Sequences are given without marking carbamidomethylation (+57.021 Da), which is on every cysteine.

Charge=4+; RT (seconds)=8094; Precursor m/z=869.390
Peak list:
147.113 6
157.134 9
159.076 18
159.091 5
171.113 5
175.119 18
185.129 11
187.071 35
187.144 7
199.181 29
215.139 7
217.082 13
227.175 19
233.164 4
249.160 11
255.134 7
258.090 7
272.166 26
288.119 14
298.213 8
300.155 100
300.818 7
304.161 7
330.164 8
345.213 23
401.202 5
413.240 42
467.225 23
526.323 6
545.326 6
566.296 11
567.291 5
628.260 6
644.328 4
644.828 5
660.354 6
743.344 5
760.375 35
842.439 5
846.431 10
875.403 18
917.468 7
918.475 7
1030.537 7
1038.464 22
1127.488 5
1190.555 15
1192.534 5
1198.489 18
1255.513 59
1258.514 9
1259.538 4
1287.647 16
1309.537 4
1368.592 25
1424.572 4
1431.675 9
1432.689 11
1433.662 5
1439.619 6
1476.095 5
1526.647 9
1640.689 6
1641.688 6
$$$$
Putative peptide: DAILLTDAFDFSDHCLNSALGCYDGHVYER
ID confidence: high, 99%
Theoretical neutral mass: 3473.5293 Da
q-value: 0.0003
Species: Rattus norvegicus
Peak identities: {"y1": 175.119, "y2": 304.161, "y3": 467.225, "y4": 566.296, "y6": 760.375, "y7": 875.403, "y8": 1038.464, "y9": 1198.489, "y10": 1255.513, "y10(2+)": 628.260, "y11": 1368.592, "y12": 1439.619, "y13": 1526.647, "y14": 1640.689, "y24(2+)": 1424.572, "b2": 187.071, "b3": 300.155, "b4": 413.240, "b5": 526.323, "y6-17": 743.344, "b29-18(2+)": 1641.688, "a2": 159.076, "AI-28 internal": 157.134, "LG internal": 171.113, "AI internal": 185.129, "LT-28 internal": 187.144, "IL-28 internal": 199.181, "LT internal": 215.139, "TD internal": 217.082, "IL internal": 227.175, "TDA internal": 288.119, "AIL internal": 298.213, "LTD internal": 330.164, "LTDA internal": 401.202}

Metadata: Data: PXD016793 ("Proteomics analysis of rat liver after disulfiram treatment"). The sample under study is from Rattus norvegicus. Sample conditions: strain: Sprague-Dawley; material: liver; treatment: disulfiram; dose: 100 mg/kg body weight; medium: standard diet; time: 12 weeks. Digest: trypsin. Fragmentation: HCD; instrument: Q Exactive.